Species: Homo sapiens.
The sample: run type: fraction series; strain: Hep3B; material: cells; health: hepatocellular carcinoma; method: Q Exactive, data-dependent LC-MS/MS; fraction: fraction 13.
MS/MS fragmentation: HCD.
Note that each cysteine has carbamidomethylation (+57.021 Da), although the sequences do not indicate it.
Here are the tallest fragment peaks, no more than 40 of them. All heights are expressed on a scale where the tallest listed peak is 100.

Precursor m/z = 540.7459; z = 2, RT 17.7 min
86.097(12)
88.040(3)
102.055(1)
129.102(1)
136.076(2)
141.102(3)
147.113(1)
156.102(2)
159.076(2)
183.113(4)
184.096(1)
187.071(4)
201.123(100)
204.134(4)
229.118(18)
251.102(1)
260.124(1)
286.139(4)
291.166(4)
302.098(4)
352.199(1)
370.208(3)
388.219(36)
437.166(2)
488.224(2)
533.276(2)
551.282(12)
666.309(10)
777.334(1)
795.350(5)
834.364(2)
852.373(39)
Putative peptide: DLGEDYPSGK
Est. probability: 0.99
Modifications: none | Theoretical neutral mass: 1079.4771 Da | Share of listed intensity explained: 94% | Bond coverage: 8 of 9 | Neutral mass: 1079.477 Da | Order taken from the database: D1-L2
Marked peaks: imm. L/I (86.10), a1 (88.04), imm. E (102.06), y1-H2O (129.10), imm. Y (136.08), y1 (147.11), internal GE-CO (159.08), internal GE (187.07), a2 (201.12), y2 (204.13), b2 (229.12), b3 (286.14), y3 (291.17), internal GED (302.10), y4-H2O (370.21), y4 (388.22), y5-H2O (533.28), y5 (551.28), y6 (666.31), y7-H2O (777.33), y7 (795.35), y8-H2O (834.36), y8 (852.37)